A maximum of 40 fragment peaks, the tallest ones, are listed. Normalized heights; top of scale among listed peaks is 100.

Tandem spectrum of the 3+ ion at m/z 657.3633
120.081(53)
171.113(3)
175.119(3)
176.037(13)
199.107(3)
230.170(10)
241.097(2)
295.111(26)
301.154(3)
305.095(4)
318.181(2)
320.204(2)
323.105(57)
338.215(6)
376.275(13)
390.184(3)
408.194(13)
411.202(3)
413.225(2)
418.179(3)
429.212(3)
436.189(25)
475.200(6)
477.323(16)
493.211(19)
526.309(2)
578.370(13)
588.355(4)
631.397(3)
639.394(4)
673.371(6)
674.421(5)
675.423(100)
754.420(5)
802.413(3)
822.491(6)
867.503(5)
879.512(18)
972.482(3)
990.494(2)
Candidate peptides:
1. (+229.16)-GLGTDESTIIDIITHR (probable, 90%)
Modified residues: a TMT 6/10/11-plex tag on the N-terminus; Formula: C82[13C]4H145N22[15N]O29; Calculated monoisotopic mass: 1969.0683 Da; Error: -0.1 ppm; Explained intensity: 9%; From protein: Annexin (ANXA6, F6W787); Protein's organism: Equus caballus; Precursor neutral mass: 1969.068 Da; Residues whose order the peaks leave open: G1-D5, S7-T8, T14-H15
Peak assignments:
whole tag 230.170
b5+ 673.371
y7+ 867.503
y6+ 754.420
y5+ 639.394
b8-H2O+ 972.482
y1+ 175.119
b6+ 802.413
b8+ 990.494
y4+ 526.309
y3+ 413.225

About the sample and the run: Organism of origin: Equus caballus. Digest: trypsin. The instrument used was Q Exactive HF.